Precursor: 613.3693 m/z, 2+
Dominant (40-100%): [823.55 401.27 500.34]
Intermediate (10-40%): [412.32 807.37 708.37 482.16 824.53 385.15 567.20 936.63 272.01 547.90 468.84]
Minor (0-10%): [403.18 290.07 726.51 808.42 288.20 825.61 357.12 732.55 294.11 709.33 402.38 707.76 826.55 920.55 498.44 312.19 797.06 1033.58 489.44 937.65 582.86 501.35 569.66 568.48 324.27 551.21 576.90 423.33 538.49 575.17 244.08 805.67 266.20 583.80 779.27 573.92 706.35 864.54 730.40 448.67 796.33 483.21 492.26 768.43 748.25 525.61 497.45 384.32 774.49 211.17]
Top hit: EC[Carbamidomethyl]LPLLVIIR
P(correct): 0.99
Competing matches: -
Elemental formula: C56H100N14O14S | Monoisotopic mass: 1224.7264 Da | Error: -1.9 ppm | Share of listed intensity explained: 75% | Observed mass: 1224.724 Da
Labelled peaks:
y2 288.20
y3 401.27
y4 500.34
y7 823.55
y7^2 412.32
y8 936.63
y8^2 468.84
b2 290.07
b3 403.18
b2-H2O 272.01
b3-H2O 385.15
b4-H2O 482.16
b6-H2O 708.37
b7-H2O 807.37
b8-H2O 920.55
b9-H2O 1033.58
y3 M+1 402.38
b4-H2O M+1 483.21
y4 M+1 501.35
b6-H2O M+1 709.33
b7-H2O M+1 808.42
y7 M+1 824.53
y8 M+1 937.65

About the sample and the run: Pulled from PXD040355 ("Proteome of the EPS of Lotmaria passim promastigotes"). Sample details: organism: Lotmaria passim; material: extracellular polymeric substances with extracellular vesicles from promastigotes; time: late-log phase; extract: 100,000 x g ultracentrifugation pellet, in-gel trypsin digest. Digestion enzyme: trypsin. Mass spectrometer: LTQ Orbitrap Velos. Fragmentation method: CID. MS2 resolution: low (0.5 m/z tolerance).